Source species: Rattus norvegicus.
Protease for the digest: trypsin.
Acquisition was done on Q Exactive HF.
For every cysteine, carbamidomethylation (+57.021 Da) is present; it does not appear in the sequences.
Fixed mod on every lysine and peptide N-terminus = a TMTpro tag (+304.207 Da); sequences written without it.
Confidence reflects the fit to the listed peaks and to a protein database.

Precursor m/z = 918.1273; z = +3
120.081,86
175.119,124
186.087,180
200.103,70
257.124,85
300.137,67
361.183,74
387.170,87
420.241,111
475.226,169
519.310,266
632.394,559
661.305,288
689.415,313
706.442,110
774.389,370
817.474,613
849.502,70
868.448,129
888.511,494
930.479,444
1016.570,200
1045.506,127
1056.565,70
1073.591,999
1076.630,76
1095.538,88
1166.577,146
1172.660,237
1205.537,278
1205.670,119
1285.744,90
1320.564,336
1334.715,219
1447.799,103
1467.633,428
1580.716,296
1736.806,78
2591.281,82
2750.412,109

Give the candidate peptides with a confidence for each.
DVLGQAQGVLFDCDGVLWNGER
Chance of being right: 99%

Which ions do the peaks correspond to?
120.08: Imm-F, 175.12: y1, 186.09: internal-GQ, 200.10: internal-QA, 257.12: internal-GQA, 361.18: y3, 420.24: b1, 475.23: y4, 519.31: b2, 632.39: b3, 661.31: y5, 689.42: b4, 774.39: y6, 817.47: b5, 888.51: b6, 930.48: y8, 1016.57: b7, 1045.51: y9, 1056.57: b8-NH3, 1073.59: b8, 1172.66: b9, 1205.54: y10, 1285.74: b10, 1320.56: y11, 1467.63: y12, 1580.72: y13, 1736.81: y15